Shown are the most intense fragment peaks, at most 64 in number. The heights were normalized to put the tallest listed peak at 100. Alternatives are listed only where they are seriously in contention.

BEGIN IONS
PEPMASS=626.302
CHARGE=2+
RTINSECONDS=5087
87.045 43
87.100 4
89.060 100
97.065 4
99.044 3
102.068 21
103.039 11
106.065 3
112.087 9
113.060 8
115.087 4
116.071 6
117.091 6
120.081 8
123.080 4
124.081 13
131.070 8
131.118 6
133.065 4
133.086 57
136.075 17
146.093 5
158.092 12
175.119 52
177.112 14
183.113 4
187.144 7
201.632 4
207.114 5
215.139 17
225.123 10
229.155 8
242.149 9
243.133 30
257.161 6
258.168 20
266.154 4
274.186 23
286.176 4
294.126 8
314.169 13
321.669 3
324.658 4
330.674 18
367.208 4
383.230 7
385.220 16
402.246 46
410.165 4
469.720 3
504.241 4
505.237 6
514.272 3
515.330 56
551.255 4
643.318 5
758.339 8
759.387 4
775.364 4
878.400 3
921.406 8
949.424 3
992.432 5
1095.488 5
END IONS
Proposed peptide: (+27.99)-TIAYDEEARR
Reliability: 90%
Modifications: formylation on the N-terminus
Elemental formula: C52H82N16O20
Matched intensity: 28%
Backbone bonds with an ion: 5 of 9
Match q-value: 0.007
Source protein: Chaperonin GroEL 2 (groEL2, A0QQU5)
Location: 4-13
Taxon: Mycolicibacterium smegmatis
Precursor neutral mass: 1250.589 Da
Residues whose order the peaks leave open: T1-I2, E6-R9
Peak annotations:
Imm-R-NH3: 112.087
Imm-Y: 136.075
y1-NH3: 158.092
y1: 175.119
a2: 215.139
b2-H2O: 225.123
b2: 243.133
a3: 286.176
b3: 314.169
y5-H2O++: 321.669
y5++: 330.674
y7++: 469.720
y8++: 505.237
y4-NH3: 514.272
y5-NH3: 643.318
y6-NH3: 758.339
y6: 775.364
y7-NH3: 921.406
y8-NH3: 992.432

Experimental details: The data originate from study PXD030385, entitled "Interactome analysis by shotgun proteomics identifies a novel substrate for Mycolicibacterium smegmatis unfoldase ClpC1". The sample was taken from Mycolicibacterium smegmatis MC2 155. Sample details: strain: MC2155; treatment: anti-FLAG co-immunoprecipitation. The enzyme used for digestion was trypsin. For these measurements the instrument was Q Exactive.